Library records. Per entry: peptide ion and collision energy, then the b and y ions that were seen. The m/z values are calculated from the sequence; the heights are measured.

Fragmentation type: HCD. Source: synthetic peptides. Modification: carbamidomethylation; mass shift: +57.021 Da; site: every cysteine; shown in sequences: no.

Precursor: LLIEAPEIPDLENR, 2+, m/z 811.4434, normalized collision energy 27
    [1082.548, 1000] y9
    [743.368, 293] y6
    [227.175, 256] b2
    [1153.585, 206] y10
    [1282.627, 172] y11
    [541.777, 115] y9^2
    [540.339, 98] b5
    [469.302, 74] b4
    [340.259, 69] b3
    [856.452, 65] y7
    [577.296, 63] y10^2
    [531.289, 58] y4
    [1395.711, 58] y12
    [985.495, 33] y8
    [766.435, 29] b7
    [879.519, 24] b8
    [289.162, 22] y2
    [418.204, 14] y3
    [698.359, 12] y12^2
    [637.392, 7] b6
    [646.315, 7] y5
    [175.119, 7] y1
    [641.817, 3] y11^2

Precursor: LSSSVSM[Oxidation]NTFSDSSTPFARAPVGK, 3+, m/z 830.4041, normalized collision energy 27
    [1008.478, 1000] y19^2
    [1009.960, 604] b19^2
    [942.552, 581] y9
    [201.123, 328] b2
    [891.444, 303] y17^2
    [471.780, 275] y9^2
    [783.899, 219] y15^2
    [834.423, 218] y16^2
    [964.962, 218] y18^2
    [710.365, 199] y14^2
    [1101.528, 176] y21^2
    [204.134, 168] y2
    [708.323, 167] b7
    [400.255, 145] y4
    [1058.012, 129] y20^2
    [1188.560, 125] y23^2
    [1145.044, 125] y22^2
    [375.187, 108] b4
    [147.113, 108] y1
    [1217.664, 102] y12
    [609.336, 100] y12^2
    [1419.723, 99] y14
    [923.414, 98] b9
    [474.256, 87] b5

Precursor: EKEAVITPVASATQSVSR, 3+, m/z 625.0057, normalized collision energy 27
    [677.358, 1000] y6
    [906.464, 867] y9
    [835.427, 846] y8
    [551.796, 758] y11^2
    [771.425, 521] b7
    [576.310, 510] y5
    [748.395, 432] y7
    [448.251, 427] y4
    [670.377, 301] b6
    [1102.585, 241] y11
    [967.546, 208] b9
    [434.742, 187] b8^2
    [602.320, 178] y12^2
    [262.151, 167] y2
    [557.293, 158] b5
    [1038.583, 151] b10
    [339.182, 136] y6^2
    [1005.532, 129] y10
    [484.277, 118] b9^2
    [361.219, 116] y3
    [175.119, 114] y1
    [519.795, 112] b10^2
    [453.736, 80] y9^2
    [563.311, 76] b11^2
    [258.145, 71] b2
    [386.216, 62] b7^2
    [418.217, 58] y8^2
    [458.225, 48] b4
    [649.354, 46] b13^2
    [1125.615, 41] b11
    [387.187, 40] b3
    [288.659, 38] y5^2